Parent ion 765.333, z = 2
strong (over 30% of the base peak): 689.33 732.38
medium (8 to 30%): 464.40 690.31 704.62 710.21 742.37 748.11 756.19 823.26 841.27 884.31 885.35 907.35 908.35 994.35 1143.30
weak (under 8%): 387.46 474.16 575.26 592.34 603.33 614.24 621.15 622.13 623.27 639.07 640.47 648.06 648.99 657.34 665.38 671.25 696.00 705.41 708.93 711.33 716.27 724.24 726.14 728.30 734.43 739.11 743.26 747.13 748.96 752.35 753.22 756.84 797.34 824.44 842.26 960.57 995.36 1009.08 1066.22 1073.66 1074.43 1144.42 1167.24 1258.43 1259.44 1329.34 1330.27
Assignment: ISADC(mmts)SFAPQTSEK - 99%
PTMs: methylthio (MMTS) blocking on C5; Chemical formula: C63H100N16O24S2; Calculated monoisotopic mass: 1528.6538 Da; Backbone bonds with an ion: 6 of 13; Protein: Voltage-dependent anion-selective channel (BEMITA_LOCUS10829, A0A9P0G139); Residues: 104-117; Taxon: Bemisia tabaci; Order taken from the database: I1-A3, F7-A8, Q10-K14
Matched peaks:
* 575.26 = y5-NH3
* 592.34 = y5
* 623.27 = b6
* 671.25 = y6-H2O
* 689.33 = y6
* 690.31 = y6 13C
* 756.19 = precursor-H2O++
* 823.26 = b8-H2O
* 824.44 = b8-H2O 13C
* 841.27 = b8
* 842.26 = b8 13C
* 907.35 = y8
* 908.35 = y8 13C
* 994.35 = y9
* 995.36 = y9 13C
* 1143.30 = y10
* 1144.42 = y10 13C
* 1258.43 = y11
* 1259.44 = y11 13C

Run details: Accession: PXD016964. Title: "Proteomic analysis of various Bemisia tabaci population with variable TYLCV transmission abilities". Organism: Bemisia tabaci. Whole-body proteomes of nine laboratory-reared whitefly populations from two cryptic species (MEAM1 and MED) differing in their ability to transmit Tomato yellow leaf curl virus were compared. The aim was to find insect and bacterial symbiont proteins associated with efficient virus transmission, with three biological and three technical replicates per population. Proteins were cut into peptides with trypsin. The peptides were measured on LTQ Orbitrap Velos. Fragment tolerance: 0.5 m/z.